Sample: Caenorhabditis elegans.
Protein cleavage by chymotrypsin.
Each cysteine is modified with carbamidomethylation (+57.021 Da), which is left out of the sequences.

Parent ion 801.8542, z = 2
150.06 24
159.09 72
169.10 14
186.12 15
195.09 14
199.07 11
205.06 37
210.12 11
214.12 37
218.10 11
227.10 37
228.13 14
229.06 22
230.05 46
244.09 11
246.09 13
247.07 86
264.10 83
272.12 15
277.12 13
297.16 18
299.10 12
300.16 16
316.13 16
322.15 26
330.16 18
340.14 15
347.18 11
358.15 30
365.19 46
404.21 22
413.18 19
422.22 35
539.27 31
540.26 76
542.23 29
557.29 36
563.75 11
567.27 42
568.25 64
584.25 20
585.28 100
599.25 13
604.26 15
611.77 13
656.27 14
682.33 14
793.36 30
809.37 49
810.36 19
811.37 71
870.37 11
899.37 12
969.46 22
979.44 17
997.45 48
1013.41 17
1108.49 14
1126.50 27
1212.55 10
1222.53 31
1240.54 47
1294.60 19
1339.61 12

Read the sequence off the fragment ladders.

Precursor: m/z 801.8542; charge: 2+; neutral mass: 1601.694 Da.

b series, reading in from the N-terminus, initial value a proton (1.007):
b2 228.13: +227.12 = tentatively A + R, or L/I + N, or Q + V, order unknown
b3 365.19: +137.06 = H
b4 422.22: +57.03 = G
b5 585.28: +163.06 = Y
b6 682.33: +97.05 = P
b7 811.37: +129.04 = E
b8 997.45: +186.08 = W
b9 1126.50: +129.05 = E
b(n) 1240.54: +114.04 = tentatively N, or G + G
b(n) 1339.61: +99.07 = V
From the last b ion to the whole peptide (MH+ - H2O): 245.08 = tentatively M + N, order unknown

Combined: <227.12>HGYPEWE<114.04>V<245.08>. These steps give only the mass of each gap.

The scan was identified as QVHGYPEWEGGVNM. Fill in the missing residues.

QV accounts for the 227.12 gap (calc. 227.127).
GG accounts for the 114.04 gap (calc. 114.043).
NM accounts for the 245.08 gap (calc. 245.083).
Total: 1601.693 Da calculated, 1601.694 Da from the precursor.

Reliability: 0.99
Marked peaks: 585.28: b5 | 247.07: y2-NH3 | 264.10: y2 | 159.09: W immonium | 811.37: b7 | 568.25: b5-NH3 | 997.45: b8 | 1240.54: b11 | 365.19: b3 | 567.27: b5-H2O | 227.10: internal PE | 214.12: internal VN | 557.29: a5 | 422.22: b4 | 1222.53: b11-H2O | 358.15: internal HGY | 793.36: b7-H2O | 542.23: internal PEWE | 1126.50: b9 | 150.06: y1 | 404.21: b4-H2O | 969.46: a8 | 413.18: internal PEW | 979.44: b8-H2O | 316.13: internal EW | 186.12: internal VN-CO | 195.09: internal HG | 656.27: internal PEWEGG | 682.33: b6 | 228.13: b2 | 1108.49: b9-H2O | 611.77: b11-H2O++ | 246.09: y2-H2O | 599.25: internal PEWEG | 1339.61: b12 | 210.12: b2-H2O | 244.09: internal EGG | 563.75: b9++ | 347.18: b3-H2O | 1212.55: a11